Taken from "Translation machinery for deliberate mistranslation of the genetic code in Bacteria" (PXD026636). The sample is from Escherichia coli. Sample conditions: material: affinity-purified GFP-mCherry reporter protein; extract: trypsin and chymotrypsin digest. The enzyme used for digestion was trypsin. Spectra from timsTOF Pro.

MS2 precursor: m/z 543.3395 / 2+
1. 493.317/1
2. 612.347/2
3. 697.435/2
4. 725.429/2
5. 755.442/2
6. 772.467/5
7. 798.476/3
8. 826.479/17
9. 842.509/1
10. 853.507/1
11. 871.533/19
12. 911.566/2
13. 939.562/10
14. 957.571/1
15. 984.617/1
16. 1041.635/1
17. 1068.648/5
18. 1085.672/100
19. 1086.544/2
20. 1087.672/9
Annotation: 772.467 = y6; 871.533 = y7 +V; 984.617 = y8 +L; 697.435 = b6; 826.479 = b7 +E; 939.562 = b8 +L; 755.442 = y6-NH3; 911.566 = a8; 1085.672 = parent
Call: TLVNRIELK
Assignment confidence: almost certain
Other possibilities: none in contention
Modifications: none
Molecular formula: C48H88N14O14
Calculated monoisotopic mass: 1084.6604 Da
Precursor mass error: +3.7 ppm
Intensity explained: 85%
Bonds covered: 6 of 8
Source protein: Green fluorescent protein (GFP, P42212)
Residues: 118-126
Measured neutral mass: 1084.664 Da
Order taken from the database: N4-I6